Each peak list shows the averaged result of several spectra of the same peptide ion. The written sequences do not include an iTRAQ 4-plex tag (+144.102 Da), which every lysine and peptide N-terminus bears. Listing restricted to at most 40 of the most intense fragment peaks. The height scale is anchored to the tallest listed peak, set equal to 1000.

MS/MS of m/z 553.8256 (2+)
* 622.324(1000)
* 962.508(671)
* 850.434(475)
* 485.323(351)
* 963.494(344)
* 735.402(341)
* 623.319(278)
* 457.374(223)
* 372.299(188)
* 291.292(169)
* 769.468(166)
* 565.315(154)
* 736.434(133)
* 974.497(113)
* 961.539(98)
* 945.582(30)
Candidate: LNLGVGAYR
Confidence: 65%
Could also be: INLGVGAYR (30%)
Leucine and isoleucine cannot be told apart here.
Peak labels (top candidate): b3+ = 485.323, y5+ = 565.315, y6+ = 622.324, y6+ M+1 = 623.319, y7+ = 735.402, b7+ = 769.468

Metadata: This sample is of Arabidopsis thaliana origin. Ion dissociation was performed by CID.